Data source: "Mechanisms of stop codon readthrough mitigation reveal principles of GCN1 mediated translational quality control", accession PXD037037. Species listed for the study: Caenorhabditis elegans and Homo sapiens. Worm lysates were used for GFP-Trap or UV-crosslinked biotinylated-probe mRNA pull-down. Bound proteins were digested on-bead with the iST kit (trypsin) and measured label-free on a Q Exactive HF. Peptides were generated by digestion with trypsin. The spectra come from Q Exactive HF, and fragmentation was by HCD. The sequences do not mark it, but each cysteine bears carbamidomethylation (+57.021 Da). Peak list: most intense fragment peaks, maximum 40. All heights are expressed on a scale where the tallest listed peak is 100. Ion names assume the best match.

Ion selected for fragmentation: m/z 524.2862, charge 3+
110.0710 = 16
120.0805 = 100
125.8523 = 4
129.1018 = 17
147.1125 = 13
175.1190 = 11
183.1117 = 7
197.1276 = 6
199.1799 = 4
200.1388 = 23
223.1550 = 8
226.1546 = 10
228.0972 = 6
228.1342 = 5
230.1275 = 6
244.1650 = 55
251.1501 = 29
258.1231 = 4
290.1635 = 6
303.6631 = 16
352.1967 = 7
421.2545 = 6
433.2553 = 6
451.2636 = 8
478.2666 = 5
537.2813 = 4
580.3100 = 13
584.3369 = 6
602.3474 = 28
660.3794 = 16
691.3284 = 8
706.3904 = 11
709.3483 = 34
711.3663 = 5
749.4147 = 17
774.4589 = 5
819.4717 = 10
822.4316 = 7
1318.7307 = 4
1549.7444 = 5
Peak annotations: 120.08 (imm(F)) | 244.17 (y2) | 709.35 (b6) | 251.15 (b2) | 602.35 (y6) | 129.10 (y1-H2O) | 749.41 (y7) | 110.07 (imm(H)) | 147.11 (y1) | 580.31 (b5) | 226.15 (y2-H2O) | 223.16 (a2) | 451.26 (b4) | 822.43 (b7) | 352.20 (b3) | 433.26 (b4-H2O) | 584.34 (y6-H2O)
Possible sequences:
1. HLTVEELFGTSLPK (0.99)
Molecular formula: C72H115N17O22; Theoretical neutral mass: 1569.8403 Da; Precursor mass error: -2.2 ppm; Precursor neutral mass: 1569.837 Da; Order not shown by the fragments: H1-L2, G9-L12